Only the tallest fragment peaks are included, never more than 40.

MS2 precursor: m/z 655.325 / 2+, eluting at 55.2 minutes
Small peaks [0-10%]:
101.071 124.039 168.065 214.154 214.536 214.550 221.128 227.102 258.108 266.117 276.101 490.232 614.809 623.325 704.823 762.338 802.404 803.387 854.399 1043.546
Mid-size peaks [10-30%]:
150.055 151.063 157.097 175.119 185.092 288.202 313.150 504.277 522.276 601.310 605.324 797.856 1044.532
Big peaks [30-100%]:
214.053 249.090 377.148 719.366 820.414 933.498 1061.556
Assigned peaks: 175.12: y1, 288.20: y2, 504.28: y4, 605.32: y5, 719.37: y6, 820.41: y7, 933.50: y8, 1061.56: y9, 249.09: b2, 377.15: b3, 490.23: b4, 802.40: y7-H2O, 803.39: y7-NH3, 1043.55: y9-H2O, 1044.53: y9-NH3, 522.28: y9-H2O^2, 185.09: b2-CH4SO, 313.15: b3-CH4SO, 623.33: parent-CH4SO^2, 276.10: internal-M[+15.9949]Q, 101.07: imm(Q)
Call: TM[+15.9949]QLTNTSELR (99%)
Elemental formula: C52H92N16O21S | Monoisotopic mass: 1308.6344 Da | Intensity explained: 73% | Cleavages seen: 8 of 10 | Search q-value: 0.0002 | Residues the ladder does not order: T1-M2, S8-E9

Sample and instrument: Sample details: organism: microbial mat metagenome (Epsilon- and Gammaproteobacteria); material: filamentous microbial biofilm; setting: shallow-water marine gas vent, about 3 m depth; extract: total protein, Laemmli buffer and urea, in-gel trypsin digest; method: label-free nanoLC-MS/MS, C18, Q Exactive HF, data-dependent acquisition. The proteins underwent trypsin digestion.